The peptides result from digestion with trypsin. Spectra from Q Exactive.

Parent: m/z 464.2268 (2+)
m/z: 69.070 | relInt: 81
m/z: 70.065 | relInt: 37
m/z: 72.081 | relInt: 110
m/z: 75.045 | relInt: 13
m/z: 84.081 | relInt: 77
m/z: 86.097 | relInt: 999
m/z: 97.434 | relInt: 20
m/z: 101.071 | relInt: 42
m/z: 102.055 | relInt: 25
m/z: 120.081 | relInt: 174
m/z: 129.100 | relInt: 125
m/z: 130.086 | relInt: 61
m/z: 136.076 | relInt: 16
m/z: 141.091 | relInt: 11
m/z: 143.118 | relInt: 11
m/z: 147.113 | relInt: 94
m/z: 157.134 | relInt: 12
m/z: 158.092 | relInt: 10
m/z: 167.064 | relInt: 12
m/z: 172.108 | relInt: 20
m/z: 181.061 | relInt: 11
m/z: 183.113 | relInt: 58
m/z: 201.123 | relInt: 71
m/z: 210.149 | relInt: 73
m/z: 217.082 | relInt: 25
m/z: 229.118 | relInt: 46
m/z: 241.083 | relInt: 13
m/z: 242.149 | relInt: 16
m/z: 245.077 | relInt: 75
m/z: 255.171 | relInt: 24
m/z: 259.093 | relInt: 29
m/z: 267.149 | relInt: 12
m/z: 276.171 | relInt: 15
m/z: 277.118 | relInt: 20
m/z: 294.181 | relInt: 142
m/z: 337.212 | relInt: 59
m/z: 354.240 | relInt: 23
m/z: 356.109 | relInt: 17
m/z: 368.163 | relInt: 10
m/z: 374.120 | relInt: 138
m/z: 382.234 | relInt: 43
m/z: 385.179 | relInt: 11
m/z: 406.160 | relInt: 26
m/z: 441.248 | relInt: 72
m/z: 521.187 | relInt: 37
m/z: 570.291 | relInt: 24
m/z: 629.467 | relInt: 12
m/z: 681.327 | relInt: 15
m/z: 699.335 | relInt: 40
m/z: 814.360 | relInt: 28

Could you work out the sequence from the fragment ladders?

The precursor m/z of 464.2268 at charge 2+ translates to a neutral mass of 926.439 Da.

For the y series, read from the C-terminus and start from water plus a proton (19.018):
y1 147.113: +128.095 = K
y2 294.181: +147.068 = F
y3 441.248: +147.067 = F
y4 570.291: +129.043 = E
y5 699.335: +129.044 = E
y6 814.360: +115.025 = D
Step from the last y ion to MH+: 113.09 = L/I

The spectrum is assigned to IDEEFFK, calculated mass 926.439 Da. The mass differences alone cannot distinguish L from I.

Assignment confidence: very high
Ion assignments:
147.113	y1
294.181	y2
441.248	y3
570.291	y4
699.335	y5
814.360	y6
229.118	b2
129.100	y1-H2O
130.086	y1-NH3
276.171	y2-H2O
681.327	y5-H2O
201.123	a2
217.082	int(DE-CO)
241.083	int(EE-H2O)
245.077	int(DE)
259.093	int(EE)
277.118	int(EF)
356.109	int(DEE-H2O)
374.120	int(DEE)
406.160	int(EEF)
521.187	int(DEEF)
84.081	K-NH3 immonium
86.097	L/I immonium
102.055	E immonium
120.081	F immonium